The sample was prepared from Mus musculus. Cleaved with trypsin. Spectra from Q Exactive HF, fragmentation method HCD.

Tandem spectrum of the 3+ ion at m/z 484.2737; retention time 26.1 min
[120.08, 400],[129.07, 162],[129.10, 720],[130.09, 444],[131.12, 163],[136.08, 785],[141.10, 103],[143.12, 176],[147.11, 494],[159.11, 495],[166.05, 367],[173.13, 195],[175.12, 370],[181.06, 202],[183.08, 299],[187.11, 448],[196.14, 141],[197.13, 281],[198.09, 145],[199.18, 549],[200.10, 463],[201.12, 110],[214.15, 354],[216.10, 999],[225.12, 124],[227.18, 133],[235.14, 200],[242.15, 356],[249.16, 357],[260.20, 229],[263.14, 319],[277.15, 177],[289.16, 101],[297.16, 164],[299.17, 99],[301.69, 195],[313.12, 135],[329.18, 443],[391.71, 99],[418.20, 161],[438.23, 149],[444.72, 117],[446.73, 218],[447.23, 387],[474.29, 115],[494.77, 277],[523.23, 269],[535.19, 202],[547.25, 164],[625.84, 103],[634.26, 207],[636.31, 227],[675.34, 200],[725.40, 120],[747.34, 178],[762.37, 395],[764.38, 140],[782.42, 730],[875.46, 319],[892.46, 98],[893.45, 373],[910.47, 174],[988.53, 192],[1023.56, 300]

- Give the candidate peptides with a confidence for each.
  - VSQILQGGGHDVIK [confident]

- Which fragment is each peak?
  147.11 [y1]; 260.20 [y2]; 474.29 [y4]; 725.40 [y7]; 782.42 [y8]; 391.71 [y8^2]; 910.47 [y9]; 1023.56 [y10]; 187.11 [b2]; 129.10 [y1-H2O]; 130.09 [y1-NH3]; 892.46 [y9-H2O]; 893.45 [y9-NH3]; 446.73 [y9-H2O^2]; 447.23 [y9-NH3^2]; 297.16 [b3-H2O]; 159.11 [a2]; 299.17 [LQG internal]; 329.18 [SQI internal]

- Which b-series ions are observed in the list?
  b2.

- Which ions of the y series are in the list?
  y1, y2, y4, y7, y8, y9 and y10.

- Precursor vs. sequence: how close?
  Against the calculated m/z of 484.2719, the error is +3.6 ppm.